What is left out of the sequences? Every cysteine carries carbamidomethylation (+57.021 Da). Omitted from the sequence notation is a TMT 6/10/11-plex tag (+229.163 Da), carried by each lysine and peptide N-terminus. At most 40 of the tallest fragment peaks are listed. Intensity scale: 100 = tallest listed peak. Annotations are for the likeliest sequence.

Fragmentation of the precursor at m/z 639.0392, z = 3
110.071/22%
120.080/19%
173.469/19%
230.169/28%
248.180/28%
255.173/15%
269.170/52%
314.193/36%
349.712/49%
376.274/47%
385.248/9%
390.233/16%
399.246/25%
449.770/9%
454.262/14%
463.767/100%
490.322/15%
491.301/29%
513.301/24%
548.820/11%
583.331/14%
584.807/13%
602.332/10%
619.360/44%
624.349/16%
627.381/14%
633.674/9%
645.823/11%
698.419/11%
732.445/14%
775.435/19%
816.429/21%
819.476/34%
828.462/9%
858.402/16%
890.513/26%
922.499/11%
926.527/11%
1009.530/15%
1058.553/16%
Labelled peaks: 376.27 = y1 +K, 491.30 = y2 +D, 619.36 = y3 +Q, 732.45 = y4 +L, 819.48 = y5 +S, 890.51 = y6 +A, 490.32 = b2 +FI, 627.38 = b3 +H, 314.19 = b3++, 698.42 = b4 +A, 349.71 = b4++, 399.25 = b5++ +V, 926.53 = b6 +E, 463.77 = b6++, 513.30 = b7++ +V, 548.82 = b8++ +A, 602.33 = y3-NH3, 583.33 = b9-H2O++, 110.07 = Imm-H, 120.08 = Imm-F, 230.17 = tag ion
Shortlist:
1. FIHAVEVASLQDK - 0.99
PTMs: only the fixed ones; Precursor error: -1.2 ppm; Explained intensity: 65%; Bonds covered: 11 of 12; Neutral mass: 1914.096 Da

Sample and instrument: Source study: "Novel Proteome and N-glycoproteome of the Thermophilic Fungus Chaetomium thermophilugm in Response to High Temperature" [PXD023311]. The sample was taken from Thermochaetoides thermophila. Experimental condition: strain: CGMCC 3.17990; material: mycelium; medium: CCM medium; time: 3 days growth; temperature: 30, 50 and 55 °C mixed in one TMT set; fraction: 7. Proteins were cut into peptides with trypsin. Fragmentation was carried out by HCD, with Q Exactive Plus as the instrument.